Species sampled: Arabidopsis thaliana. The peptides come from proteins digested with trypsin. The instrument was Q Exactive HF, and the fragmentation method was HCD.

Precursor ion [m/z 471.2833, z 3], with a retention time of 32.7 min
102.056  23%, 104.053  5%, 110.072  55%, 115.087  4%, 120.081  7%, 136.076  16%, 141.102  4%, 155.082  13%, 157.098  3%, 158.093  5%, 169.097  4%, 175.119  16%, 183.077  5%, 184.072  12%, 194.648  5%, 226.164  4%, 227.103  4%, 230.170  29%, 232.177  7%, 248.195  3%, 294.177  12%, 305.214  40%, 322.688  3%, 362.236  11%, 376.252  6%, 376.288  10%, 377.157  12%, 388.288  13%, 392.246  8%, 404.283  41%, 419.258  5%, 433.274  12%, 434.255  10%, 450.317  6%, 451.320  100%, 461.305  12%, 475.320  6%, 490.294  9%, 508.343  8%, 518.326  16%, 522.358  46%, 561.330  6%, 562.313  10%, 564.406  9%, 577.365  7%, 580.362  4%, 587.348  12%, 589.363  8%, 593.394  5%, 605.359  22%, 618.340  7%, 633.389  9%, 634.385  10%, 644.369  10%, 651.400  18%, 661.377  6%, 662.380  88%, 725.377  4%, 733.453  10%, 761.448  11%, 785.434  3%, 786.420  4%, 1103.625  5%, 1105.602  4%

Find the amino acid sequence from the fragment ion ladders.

Precursor record: m/z 471.2833 | charge 3+ | neutral mass 1410.828 Da.

For the y series, read from the C-terminus and start from water plus a proton (19.018):
y1 451.320: +432.302 = K(+304.21)
y2 522.358: +71.038 = A
y3 651.400: +129.042 = E
Subtract the last y ion from the whole peptide (MH+): 760.44 = a gap (residues unknown)

The b ions, taken from the N-terminus, build up from a proton (1.007):
b1 404.283: +403.276 = V with the terminal +304.21
b2 461.305: +57.022 = G
b3 518.326: +57.021 = G
b4 605.359: +87.033 = S
b5 662.380: +57.021 = G
b6 761.448: +99.068 = V
MH+ - H2O - last b ion: 632.38 = a gap (residues unknown)

Match: [TMTpro]-VGGSGVEAK[TMTpro], calculated mass 1410.833 Da.

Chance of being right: 99%
What each peak is:
| m/z | ion |
|---|---|
| 102.056 | imm. E |
| 157.098 | int(GV) |
| 226.164 | y1^2+ |
| 305.214 | cleaved tag |
| 376.288 | a1 |
| 404.283 | b1 |
| 451.320 | y1 |
| 461.305 | b2 |
| 518.326 | b3 |
| 522.358 | y2 |
| 577.365 | a4 |
| 587.348 | b4-18 |
| 605.359 | b4 |
| 633.389 | y3-18 |
| 634.385 | a5 |
| 644.369 | b5-18 |
| 651.400 | y3 |
| 662.380 | b5 |
| 733.453 | a6 |
| 761.448 | b6 |